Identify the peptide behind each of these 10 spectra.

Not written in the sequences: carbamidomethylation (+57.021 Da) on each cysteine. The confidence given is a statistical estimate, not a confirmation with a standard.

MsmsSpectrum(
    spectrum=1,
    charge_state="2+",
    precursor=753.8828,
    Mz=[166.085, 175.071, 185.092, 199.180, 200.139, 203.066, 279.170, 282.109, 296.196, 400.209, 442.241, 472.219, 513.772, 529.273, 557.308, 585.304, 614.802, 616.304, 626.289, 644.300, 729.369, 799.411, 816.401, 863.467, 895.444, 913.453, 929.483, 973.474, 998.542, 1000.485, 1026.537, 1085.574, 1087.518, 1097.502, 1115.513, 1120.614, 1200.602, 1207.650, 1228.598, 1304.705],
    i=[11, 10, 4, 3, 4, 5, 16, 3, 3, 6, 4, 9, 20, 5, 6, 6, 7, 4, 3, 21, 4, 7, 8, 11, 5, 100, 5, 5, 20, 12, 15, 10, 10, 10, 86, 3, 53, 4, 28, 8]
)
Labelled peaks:
ion	m/z
y1+ +F	166.085
y2+ +L	279.170
y7+	863.467
y9+ +TR	1120.614
y10+ +S	1207.650
y11+ +P	1304.705
b2+ +DS	203.066
b6+	644.300
b10+	1115.513
b11+ +I	1228.598
b11++	614.802
b3-H2O+	282.109
b6-H2O+	626.289
b10-H2O+	1097.502
a2+	175.071
a6+	616.304
a10+	1087.518
a11+	1200.602
internal SP	185.092
internal PSTR	442.241
internal PPYN	472.219
internal PPYNI	585.304
Putative peptide: DSPSTRPPYNILF
Certainty: high
Chemical formula: C69H103N17O21
Intensity explained: 57%
Bond coverage: 7 of 12
Protein's organism: Caenorhabditis elegans

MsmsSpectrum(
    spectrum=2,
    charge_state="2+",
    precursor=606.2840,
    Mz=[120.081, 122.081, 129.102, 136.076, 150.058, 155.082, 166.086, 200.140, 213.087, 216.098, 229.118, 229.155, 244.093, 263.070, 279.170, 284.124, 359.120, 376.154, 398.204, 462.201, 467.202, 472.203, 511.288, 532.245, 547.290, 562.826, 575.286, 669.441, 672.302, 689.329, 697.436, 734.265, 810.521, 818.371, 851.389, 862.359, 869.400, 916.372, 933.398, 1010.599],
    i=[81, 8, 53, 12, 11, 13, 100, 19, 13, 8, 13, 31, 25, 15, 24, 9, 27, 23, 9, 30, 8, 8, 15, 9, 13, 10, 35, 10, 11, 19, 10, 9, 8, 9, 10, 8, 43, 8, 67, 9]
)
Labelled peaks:
ion	m/z
y1+ +F	166.086
y2+ +L	279.170
b2+ +AK	200.140
b4+ +M(+15.99)D	462.201
b5+ +I	575.286
b6+ +N	689.329
b7+ +E	818.371
b8+ +D	933.398
b8++	467.202
b4-CH4SO+	398.204
b5-CH4SO+	511.288
b6-NH3+	672.302
b8-CH4SO+	869.400
b8-NH3+	916.372
a5+	547.290
internal NE-CO	216.098
internal DI	229.118
internal NE	244.093
internal M(+15.99)D	263.070
internal NED	359.120
internal M(+15.99)DI	376.154
internal DINE	472.203
imm F	120.081
Putative peptide: AKM(+15.99)DINEDLF
Certainty: high
Chemical formula: C52H82N12O19S
Intensity explained: 72%
Bond coverage: 7 of 9

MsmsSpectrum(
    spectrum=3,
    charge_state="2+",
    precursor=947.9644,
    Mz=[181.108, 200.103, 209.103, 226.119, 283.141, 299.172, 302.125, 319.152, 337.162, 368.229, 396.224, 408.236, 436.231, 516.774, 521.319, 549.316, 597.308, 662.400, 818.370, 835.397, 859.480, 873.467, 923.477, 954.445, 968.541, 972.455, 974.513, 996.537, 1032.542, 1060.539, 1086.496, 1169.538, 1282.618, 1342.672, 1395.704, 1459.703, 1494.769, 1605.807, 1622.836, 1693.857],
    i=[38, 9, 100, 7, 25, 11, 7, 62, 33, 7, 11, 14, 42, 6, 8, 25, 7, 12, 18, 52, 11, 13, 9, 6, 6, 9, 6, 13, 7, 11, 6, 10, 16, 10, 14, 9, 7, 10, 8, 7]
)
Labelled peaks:
ion	m/z
y8+	835.397
y9+ +H	972.455
y10+ +N	1086.496
y13+ +IIM(+15.99)	1459.703
b2+ +HA	209.103
b3+ +Q	337.162
b4+ +V	436.231
b5+ +I	549.316
b6+ +I	662.400
b8+ +M(+15.99)N	923.477
b9+ +H	1060.539
b12+ +PGQ	1342.672
y8-NH3+	818.370
y9-H2O+	954.445
y11-CH4SO+	1169.538
y12-CH4SO+	1282.618
y13-CH4SO+	1395.704
y14-CH4SO+	1494.769
y15-CH4SO+	1622.836
b3-H2O+	319.152
b8-CH4SO+	859.480
b9-CH4SO+	996.537
a2+	181.108
a4+	408.236
a5+	521.319
a9+	1032.542
internal AQ	200.103
internal PGQ	283.141
internal AQV	299.172
internal PGQI	396.224
Putative peptide: HAQVIIM(+15.99)NHPGQISNGY
Certainty: high
Chemical formula: C82H127N25O25S
Intensity explained: 89%
Bond coverage: 9 of 16
Protein's organism: Caenorhabditis elegans

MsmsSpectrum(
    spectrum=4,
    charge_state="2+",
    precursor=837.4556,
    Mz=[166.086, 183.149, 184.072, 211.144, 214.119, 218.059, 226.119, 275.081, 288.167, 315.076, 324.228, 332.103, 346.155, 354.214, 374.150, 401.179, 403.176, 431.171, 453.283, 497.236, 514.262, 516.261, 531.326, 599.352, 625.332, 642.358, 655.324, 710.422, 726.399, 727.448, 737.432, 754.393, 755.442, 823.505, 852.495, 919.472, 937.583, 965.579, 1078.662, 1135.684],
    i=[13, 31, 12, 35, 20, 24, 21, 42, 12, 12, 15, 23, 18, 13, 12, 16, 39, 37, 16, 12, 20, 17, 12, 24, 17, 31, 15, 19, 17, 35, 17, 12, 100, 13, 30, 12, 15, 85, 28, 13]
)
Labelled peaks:
ion	m/z
y1+ +F	166.086
y9+	919.472
b6+	642.358
b7+ +I	755.442
b8+ +P	852.495
b9+ +I	965.579
b10+ +I	1078.662
b11+ +G	1135.684
b6-NH3+	625.332
b7-H2O+	737.432
b10-NH3++	531.326
a7+	727.448
a9+	937.583
internal GGV	214.119
internal GCG	275.081
internal IPI	324.228
internal GCGG	332.103
internal CGGV	374.150
internal TNGQ	401.179
Putative peptide: KLTNGQIPIIGCGGVF
Certainty: fairly high
Chemical formula: C75H124N20O21S
Intensity explained: 56%
Bond coverage: 7 of 15
Protein's organism: Caenorhabditis elegans

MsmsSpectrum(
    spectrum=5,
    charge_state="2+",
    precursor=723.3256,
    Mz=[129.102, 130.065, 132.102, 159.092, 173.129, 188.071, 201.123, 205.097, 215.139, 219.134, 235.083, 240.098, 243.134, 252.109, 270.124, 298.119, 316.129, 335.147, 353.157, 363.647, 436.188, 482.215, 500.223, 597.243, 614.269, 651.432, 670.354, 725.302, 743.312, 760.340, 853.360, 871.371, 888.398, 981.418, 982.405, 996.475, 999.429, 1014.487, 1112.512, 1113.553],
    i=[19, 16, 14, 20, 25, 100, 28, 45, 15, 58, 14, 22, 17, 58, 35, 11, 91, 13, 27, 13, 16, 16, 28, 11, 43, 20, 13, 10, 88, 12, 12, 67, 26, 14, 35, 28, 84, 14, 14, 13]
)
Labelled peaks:
ion	m/z
y1+ +W	205.097
b2+ +NH	252.109
b3+ +T	353.157
b4+ +F	500.223
b5+ +N	614.269
b6+ +E	743.312
b7+ +Q	871.371
b7++	436.188
b8+ +Q	999.429
b9+ +I	1112.512
y2-H2O+	316.129
b2-NH3+	235.083
b3-H2O+	335.147
b4-H2O+	482.215
b5-NH3+	597.243
b6-H2O+	725.302
b6-NH3++	363.647
b7-H2O+	853.360
b8-H2O+	981.418
b8-NH3+	982.405
internal IE-CO	215.139
internal IE	243.134
imm W	159.092
Putative peptide: NHTFNEQQIEW
Certainty: high
Chemical formula: C64H88N18O21
Intensity explained: 62%
Bond coverage: 9 of 10
Protein's organism: Caenorhabditis elegans

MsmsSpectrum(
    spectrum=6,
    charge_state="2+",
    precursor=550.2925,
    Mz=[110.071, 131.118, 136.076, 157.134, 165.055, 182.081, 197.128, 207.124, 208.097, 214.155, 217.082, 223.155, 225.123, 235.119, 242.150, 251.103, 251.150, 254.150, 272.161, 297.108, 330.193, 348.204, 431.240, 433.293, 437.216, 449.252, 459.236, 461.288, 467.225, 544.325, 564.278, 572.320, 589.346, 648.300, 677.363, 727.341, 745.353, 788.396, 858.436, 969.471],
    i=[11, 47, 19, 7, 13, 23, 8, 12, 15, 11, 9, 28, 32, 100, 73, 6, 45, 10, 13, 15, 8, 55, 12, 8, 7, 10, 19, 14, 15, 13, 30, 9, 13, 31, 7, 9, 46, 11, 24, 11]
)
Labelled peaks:
ion	m/z
y1+ +Y	182.081
y2+ +D	297.108
y5+ +HIT	648.300
y6+ +P	745.353
y7+ +L	858.436
b2+ +LQ	242.150
b5+ +LPH	589.346
y6-H2O+	727.341
y8-NH3+	969.471
b2-NH3+	225.123
b5-NH3+	572.320
a2+	214.155
internal LPH	348.204
internal PHIT	449.252
internal LPHI	461.288
internal HITD	467.225
internal PHITD	564.278
imm H	110.071
imm Y	136.076
Putative peptide: LQLPHITDY
Certainty: high
Chemical formula: C51H78N12O15
Intensity explained: 53%
Bond coverage: 6 of 8
Protein's organism: Caenorhabditis elegans

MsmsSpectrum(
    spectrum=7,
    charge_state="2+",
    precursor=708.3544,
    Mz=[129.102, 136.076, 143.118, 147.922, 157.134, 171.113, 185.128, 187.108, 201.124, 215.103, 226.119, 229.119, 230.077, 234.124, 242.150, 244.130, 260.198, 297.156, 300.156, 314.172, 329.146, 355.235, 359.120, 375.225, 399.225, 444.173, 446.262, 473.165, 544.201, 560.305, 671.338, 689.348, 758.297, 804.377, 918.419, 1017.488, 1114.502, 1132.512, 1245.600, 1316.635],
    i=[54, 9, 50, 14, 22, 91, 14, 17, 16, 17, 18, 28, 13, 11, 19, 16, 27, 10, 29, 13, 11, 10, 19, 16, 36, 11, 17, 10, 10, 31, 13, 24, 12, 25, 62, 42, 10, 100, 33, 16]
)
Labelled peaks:
ion	m/z
y2+ +KL	260.198
y3+ +D	375.225
y4+ +A	446.262
y5+ +N	560.305
y6+ +E	689.348
y7+ +D	804.377
y8+ +N	918.419
y9+ +V	1017.488
y10+ +D	1132.512
y11+ +I	1245.600
y12+ +A	1316.635
b2+ +VA	171.113
b4+ +ID	399.225
y6-H2O+	671.338
y10-H2O+	1114.502
a2+	143.118
internal AI-CO	157.134
internal AI	185.128
internal DV-CO	187.108
internal ID-CO	201.124
internal DV	215.103
internal ID	229.119
internal ND	230.077
internal DK	244.130
internal AID	300.156
internal DVN	329.146
internal NDE	359.120
internal DVND	444.173
internal NDEN	473.165
Putative peptide: VAIDVNDENADKL
Certainty: high
Chemical formula: C59H98N16O24
Intensity explained: 82%
Bond coverage: 11 of 12
Protein's organism: Caenorhabditis elegans

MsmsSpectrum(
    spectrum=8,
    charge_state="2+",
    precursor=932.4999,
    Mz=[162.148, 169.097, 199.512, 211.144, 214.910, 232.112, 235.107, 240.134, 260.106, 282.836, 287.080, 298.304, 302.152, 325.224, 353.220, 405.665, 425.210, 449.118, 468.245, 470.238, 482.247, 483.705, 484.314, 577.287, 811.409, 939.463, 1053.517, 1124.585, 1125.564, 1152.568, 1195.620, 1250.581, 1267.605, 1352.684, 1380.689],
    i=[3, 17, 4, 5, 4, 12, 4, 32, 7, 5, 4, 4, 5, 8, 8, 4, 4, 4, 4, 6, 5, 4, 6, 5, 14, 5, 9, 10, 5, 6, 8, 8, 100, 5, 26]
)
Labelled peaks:
ion	m/z
y5+	484.314
b4+	482.247
b7+ +SIE	811.409
b8+ +Q	939.463
b8++	470.238
b9+ +N	1053.517
b10+ +V	1152.568
b11+ +D	1267.605
b12+ +L	1380.689
b11-NH3+	1250.581
a10+	1124.585
internal PA	169.097
internal LP	211.144
internal PAA	240.134
internal LPAA	353.220
Putative peptide: NPNRSIEQNVDLPAALL
Certainty: fairly high
Chemical formula: C80H134N24O27
Intensity explained: 71%
Bond coverage: 7 of 16
Protein's organism: Caenorhabditis elegans

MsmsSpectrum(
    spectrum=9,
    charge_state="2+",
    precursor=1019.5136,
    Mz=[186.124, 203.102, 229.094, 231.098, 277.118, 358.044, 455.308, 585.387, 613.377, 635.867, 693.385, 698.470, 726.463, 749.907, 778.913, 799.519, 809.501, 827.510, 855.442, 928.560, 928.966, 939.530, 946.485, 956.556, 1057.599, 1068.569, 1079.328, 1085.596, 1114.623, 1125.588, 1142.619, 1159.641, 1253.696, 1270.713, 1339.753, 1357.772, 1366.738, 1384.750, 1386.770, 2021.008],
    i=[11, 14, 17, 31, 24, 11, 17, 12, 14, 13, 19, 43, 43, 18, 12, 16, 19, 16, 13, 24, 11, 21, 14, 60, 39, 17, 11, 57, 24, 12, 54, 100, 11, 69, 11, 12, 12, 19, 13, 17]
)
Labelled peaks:
ion	m/z
b4+	455.308
b6+ +SA	613.377
b7+ +L	726.463
b8+ +T	827.510
b9+ +E	956.556
b10+ +E	1085.596
b11+ +G	1142.619
b12+ +K	1270.713
b12++	635.867
b13+ +N	1384.750
b14++ +N	749.907
y2-H2O+	277.118
b8-H2O+	809.501
b9-NH3+	939.530
b10-NH3+	1068.569
b11-NH3+	1125.588
b12-NH3+	1253.696
b13-H2O+	1366.738
a6+	585.387
a7+	698.470
a8+	799.519
a9+	928.560
a10+	1057.599
a11+	1114.623
internal GK	186.124
internal TE-CO	203.102
internal NN	229.094
internal TE	231.098
Putative peptide: RIGKSALTEEGKNNGSTEF
Certainty: high
Chemical formula: C85H140N26O32
Intensity explained: 75%
Bond coverage: 10 of 18
Protein's organism: Caenorhabditis elegans

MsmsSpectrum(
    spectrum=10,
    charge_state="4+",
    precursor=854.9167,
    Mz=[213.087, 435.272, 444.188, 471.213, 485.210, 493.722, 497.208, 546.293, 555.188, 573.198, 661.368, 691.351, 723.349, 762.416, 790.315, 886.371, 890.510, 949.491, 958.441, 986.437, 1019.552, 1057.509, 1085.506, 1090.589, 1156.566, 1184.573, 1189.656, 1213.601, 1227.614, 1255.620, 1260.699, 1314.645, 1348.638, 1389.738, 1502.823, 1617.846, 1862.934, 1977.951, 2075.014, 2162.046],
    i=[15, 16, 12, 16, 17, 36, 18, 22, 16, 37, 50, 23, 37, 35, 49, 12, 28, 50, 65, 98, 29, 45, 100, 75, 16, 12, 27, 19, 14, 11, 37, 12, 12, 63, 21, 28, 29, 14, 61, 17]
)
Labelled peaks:
ion	m/z
y3+ +RIF	435.272
y5+ +PE	661.368
y6+ +T	762.416
y7+ +K	890.510
y8+ +E	1019.552
y9+ +A	1090.589
y10+ +V	1189.656
y11+ +A	1260.699
y12+ +E	1389.738
y13+ +I	1502.823
y14+ +D	1617.846
y17+ +GGM	1862.934
y18+ +D	1977.951
y19+ +P	2075.014
y20+ +S	2162.046
b7+	790.315
b8++ +P	444.188
b9+ +V	986.437
b9++	493.722
b10+ +V	1085.506
b11+ +V	1184.573
b12+ +A	1255.620
b9-NH3++	485.210
a9+	958.441
a10+	1057.509
a12+	1227.614
internal PD	213.087
internal PDGGMD	573.198
Putative peptide: MDRESNGPVVVASPDGGMDIEAVAEKTPERIF
Certainty: high
Chemical formula: C145H234N40O51S2
Intensity explained: 80%
Bond coverage: 20 of 31
Protein's organism: Caenorhabditis elegans

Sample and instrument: The sample derives from Caenorhabditis elegans. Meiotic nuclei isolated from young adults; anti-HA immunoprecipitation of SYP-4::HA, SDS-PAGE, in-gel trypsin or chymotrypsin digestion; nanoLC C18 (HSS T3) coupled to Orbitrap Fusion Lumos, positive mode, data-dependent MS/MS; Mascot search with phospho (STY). The peptides come from proteins digested with chymotrypsin.